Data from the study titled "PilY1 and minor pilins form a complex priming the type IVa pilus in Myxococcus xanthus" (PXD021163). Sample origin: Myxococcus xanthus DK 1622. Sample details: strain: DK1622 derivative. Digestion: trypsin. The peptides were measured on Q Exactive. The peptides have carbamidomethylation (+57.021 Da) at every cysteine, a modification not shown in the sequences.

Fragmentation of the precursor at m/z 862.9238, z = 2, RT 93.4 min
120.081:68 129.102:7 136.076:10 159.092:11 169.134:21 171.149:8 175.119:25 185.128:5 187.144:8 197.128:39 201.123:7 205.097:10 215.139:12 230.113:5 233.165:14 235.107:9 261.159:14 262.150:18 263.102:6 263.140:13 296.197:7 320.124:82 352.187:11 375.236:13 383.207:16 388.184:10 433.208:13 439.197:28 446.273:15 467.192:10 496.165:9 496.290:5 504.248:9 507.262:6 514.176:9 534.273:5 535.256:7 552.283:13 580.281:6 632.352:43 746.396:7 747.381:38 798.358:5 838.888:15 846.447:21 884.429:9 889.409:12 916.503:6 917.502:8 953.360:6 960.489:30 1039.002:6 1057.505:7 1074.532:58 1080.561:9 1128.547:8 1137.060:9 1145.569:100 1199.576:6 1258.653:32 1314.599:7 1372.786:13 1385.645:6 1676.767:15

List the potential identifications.
FGDFLANNVDWALSR
Match confidence: 99%
Other candidates: none

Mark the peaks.
175.12: y1 | 262.15: y2 | 375.24: y3 | 446.27: y4 | 632.35: y5 | 747.38: y6 | 846.45: y7 | 960.49: y8 | 1074.53: y9 | 1145.57: y10 | 1258.65: y11 | 205.10: b2 | 320.12: b3 | 467.19: b4 | 580.28: b5 | 1057.51: y9-NH3 | 1128.55: y10-NH3 | 439.20: a4 | 552.28: a5 | 185.13: int(LA) | 201.12: int(LS) | 233.17: int(FL-CO) | 235.11: int(DF-CO) | 261.16: int(FL) | 263.10: int(DF) | 433.21: int(GDFL) | 120.08: imm F | 159.09: imm W